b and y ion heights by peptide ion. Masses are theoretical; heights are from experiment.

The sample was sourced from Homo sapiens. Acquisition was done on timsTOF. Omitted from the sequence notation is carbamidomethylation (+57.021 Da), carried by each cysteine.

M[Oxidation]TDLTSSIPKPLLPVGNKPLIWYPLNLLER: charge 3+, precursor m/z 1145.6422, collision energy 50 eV
477.201 62 b4
578.249 100 b5
665.281 73 b6
827.988 73 y13 2+
854.509 43 y7
955.027 70 b18 2+
1017.573 62 y8
1060.095 89 b20 2+
1203.652 69 y9
1285.765 86 y22 2+
1342.307 73 y23 2+
1479.863 39 y26 2+

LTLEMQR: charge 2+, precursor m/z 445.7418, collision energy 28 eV
215.139 22 b2
303.178 15 y2
434.218 12 y3
563.261 24 y4
588.306 12 b5
676.345 100 y5
777.392 42 y6

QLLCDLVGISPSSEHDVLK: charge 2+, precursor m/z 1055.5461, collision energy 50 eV
355.234 67 b3
474.292 57 y4
515.265 48 b4
611.351 100 y5
630.292 92 b5
743.376 34 b6
827.426 37 y7
842.444 43 b7
899.466 49 b8
914.458 59 y8
1011.511 84 y9
1012.550 8 b9
1098.543 70 y10
1099.582 48 b10
1211.627 58 y11
1268.648 89 y12

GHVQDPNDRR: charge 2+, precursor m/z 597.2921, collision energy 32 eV
294.156 100 b3
331.220 50 y2
537.242 74 b5
657.343 39 y5
863.364 45 b8
900.428 12 y7
999.497 38 y8

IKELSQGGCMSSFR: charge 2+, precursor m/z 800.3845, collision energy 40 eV
371.229 61 b3
409.219 81 y3
484.313 27 b4
496.251 100 y4
571.345 69 b5
756.425 33 b7
787.323 22 y6
844.344 56 y7
901.365 64 y8
1029.424 69 y9
1104.518 10 b10
1116.456 74 y10
1229.540 32 y11
1358.583 68 y12

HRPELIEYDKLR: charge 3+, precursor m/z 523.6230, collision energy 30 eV
260.635 5 b4 2+
288.203 12 y2
294.167 33 b2
317.177 69 b5 2+
347.698 22 y5 2+
373.719 36 b6 2+
412.219 55 y6 2+
416.298 37 y3
438.240 28 b7 2+
520.263 47 b4
531.325 52 y4
633.347 100 b5
694.388 57 y5
697.875 50 b11 2+
716.401 29 y11 2+
746.431 40 b6
823.431 22 y6
875.473 23 b7
936.515 34 y7

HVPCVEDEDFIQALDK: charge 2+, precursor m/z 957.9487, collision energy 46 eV
237.135 84 b2
446.261 58 y4
574.320 100 y5
687.404 49 y6
722.329 58 b6
834.472 43 y7
837.356 85 b7
949.499 58 y8
966.399 44 b8
1078.542 43 y9
1228.494 54 b10
1678.763 34 y14

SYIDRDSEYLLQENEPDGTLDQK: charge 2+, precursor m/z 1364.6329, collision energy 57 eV
275.171 56 y2
390.198 100 y3
604.330 21 y5
661.352 81 y6
750.342 75 b6
776.378 38 y7
873.431 20 y8
966.416 43 b8
1242.564 85 b10

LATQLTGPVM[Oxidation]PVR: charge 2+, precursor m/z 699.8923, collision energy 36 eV
286.176 33 b3
371.240 47 y3
414.235 41 b4
518.276 28 y4
527.319 60 b5
628.366 26 b6
685.388 37 b7
714.397 100 y6
771.418 76 y7
782.441 20 b8
872.466 41 y8
881.509 39 b9
985.550 59 y9
1028.545 22 b10
1113.609 5 y10
1214.656 17 y11

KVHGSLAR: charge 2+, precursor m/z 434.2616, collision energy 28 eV
175.119 11 y1
228.171 11 b2
246.156 10 y2
365.230 20 b3
446.272 16 y4
503.294 100 y5
622.367 14 b6
640.353 65 y6
693.404 15 b7
739.421 26 y7

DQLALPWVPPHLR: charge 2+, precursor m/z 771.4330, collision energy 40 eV
357.177 53 b3
428.214 29 b4
541.298 100 b5
619.367 27 y5
718.436 27 y6
923.499 33 b8
1001.568 24 y8
1185.689 20 y10